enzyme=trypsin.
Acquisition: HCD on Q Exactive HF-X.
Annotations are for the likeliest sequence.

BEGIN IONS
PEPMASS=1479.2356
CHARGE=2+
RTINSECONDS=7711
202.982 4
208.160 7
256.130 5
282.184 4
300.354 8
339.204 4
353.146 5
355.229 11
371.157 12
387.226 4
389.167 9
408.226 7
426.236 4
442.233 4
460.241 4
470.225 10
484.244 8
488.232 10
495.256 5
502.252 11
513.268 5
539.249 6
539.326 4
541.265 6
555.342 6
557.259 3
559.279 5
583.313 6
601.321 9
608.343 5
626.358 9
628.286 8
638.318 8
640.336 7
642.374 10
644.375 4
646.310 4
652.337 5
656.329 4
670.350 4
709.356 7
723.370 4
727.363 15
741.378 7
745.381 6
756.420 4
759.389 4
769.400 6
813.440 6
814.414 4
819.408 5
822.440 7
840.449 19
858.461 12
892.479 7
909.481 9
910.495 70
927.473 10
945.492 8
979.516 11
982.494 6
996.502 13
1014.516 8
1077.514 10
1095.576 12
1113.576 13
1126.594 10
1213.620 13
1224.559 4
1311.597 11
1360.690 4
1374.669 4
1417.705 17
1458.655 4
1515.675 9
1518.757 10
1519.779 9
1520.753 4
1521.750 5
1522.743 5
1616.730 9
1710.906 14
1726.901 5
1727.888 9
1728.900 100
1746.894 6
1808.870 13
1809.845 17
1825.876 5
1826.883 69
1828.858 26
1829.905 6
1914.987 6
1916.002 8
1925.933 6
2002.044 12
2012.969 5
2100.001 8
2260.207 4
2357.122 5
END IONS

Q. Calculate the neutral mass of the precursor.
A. 2956.457 Da = 2 × (m/z − 1.00728).

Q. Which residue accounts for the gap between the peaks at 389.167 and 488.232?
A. The distance between the peaks is 99.065, which fits the residue mass of valine (V), 99.068.

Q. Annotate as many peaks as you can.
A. y(2) (208.160), y(3) (355.229), y(5) (555.342), y(6) (642.374), y(7) (756.420), y(8) (813.440), y(9) (910.495), y(11) (1224.559), y(12) (1311.597), y(13) (1458.655), y(14) (1515.675), y(15) (1616.730), y(17) (1826.883), y(18) (1925.933), y(19) (2012.969), y(20) (2100.001), y(23) (2357.122), b(4) (389.167), b(5) (488.232), b(6) (601.321), b(8) (745.381), b(9) (858.461), b(10) (945.492), y(9)-H2O (892.479), y(10)-H3PO4 (979.516), y(11)-H3PO4 (1126.594), y(12)-H3PO4 (1213.620), y(13)-H3PO4 (1360.690), y(14)-H3PO4 (1417.705), y(14)-H3PO4++ (709.356), y(15)-H3PO4 (1518.757), y(17)-H3PO4 (1728.900), y(17)-H2O (1808.870), y(17)-NH3 (1809.845), y(19)-H3PO4 (1914.987), y(20)-H3PO4 (2002.044), b(4)-H2O (371.157), b(5)-H2O (470.225), b(6)-H2O (583.313), b(7)-H2O (640.336), b(8)-H2O (727.363), b(9)-H2O (840.449), b(10)-H2O (927.473), b(11)-H2O (1014.516), b(12)-H2O (1113.576), a(5) (460.241), int(SSVL) (387.226), y(19)-H3PO4 isotope (1916.002)

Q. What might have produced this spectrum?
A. VDSSVLGSLSSVPLTGFSFS[Phospho]PGNSSLFGK[Label:2H(4)], 99%

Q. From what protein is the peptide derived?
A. Nuclear pore complex protein Nup50 (NUP50, Q9UKX7), residues 277 to 305.